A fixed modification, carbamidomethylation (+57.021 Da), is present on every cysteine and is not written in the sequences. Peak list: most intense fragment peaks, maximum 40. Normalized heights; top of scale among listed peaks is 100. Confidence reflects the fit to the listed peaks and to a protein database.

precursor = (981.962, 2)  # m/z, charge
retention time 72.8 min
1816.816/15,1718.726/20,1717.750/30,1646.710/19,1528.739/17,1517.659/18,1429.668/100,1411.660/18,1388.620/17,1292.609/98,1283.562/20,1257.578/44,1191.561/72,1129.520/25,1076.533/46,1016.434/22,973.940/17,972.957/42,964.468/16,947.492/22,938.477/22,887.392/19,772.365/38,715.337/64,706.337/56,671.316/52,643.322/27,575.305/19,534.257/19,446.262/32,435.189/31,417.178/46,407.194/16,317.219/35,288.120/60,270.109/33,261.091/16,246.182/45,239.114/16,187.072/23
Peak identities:
| m/z | ion |
|---|---|
| 246.182 | y2 +VK |
| 317.219 | y3 +A |
| 446.262 | y4 +E |
| 575.305 | y5 +E |
| 947.492 | y8 +LQM |
| 1076.533 | y9 +E |
| 1191.561 | y10 +N(deam) |
| 1292.609 | y11 +T |
| 1429.668 | y12 +H |
| 715.337 | y12++ |
| 1528.739 | y13 +V |
| 187.072 | b2 +GE |
| 288.120 | b3 +T |
| 435.189 | b4 +F |
| 534.257 | b5 +V |
| 671.316 | b6 +H |
| 772.365 | b7 +T |
| 887.392 | b8 +N(deam) |
| 1016.434 | b9 +E |
| 1129.520 | b10 +L |
| 1257.578 | b11 +Q |
| 1388.620 | b12 +M |
| 1517.659 | b13 +E |
| 1646.710 | b14 +E |
| 1717.750 | b15 +A |
| 1816.816 | b16 +V |
| 1411.660 | y12-H2O |
| 270.109 | b3-H2O |
| 417.178 | b4-H2O |
| 407.194 | a4 |
| 643.322 | a6 |
| 972.957 | precursor-H2O++ |
| 239.114 | int HT |
| 261.091 | int ME |
Candidates:
1. GETFVHTN(deam)ELQMEEAVK, probability 99%
Formula: C84H131N21O31S; Calculated mass: 1961.9041 Da; Explained intensity: 89%; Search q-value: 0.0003; Neutral mass: 1961.909 Da; Residues the ladder does not order: G1-E2

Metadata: Species sampled: Bombyx mori. Experimental condition: material: whole animal; time: pupa, day 3 post-pupation; stage: pupa. Peptides were produced with trypsin as the protease. The peptide ions were fragmented by HCD; the mass spectrometer was Orbitrap Exploris 480.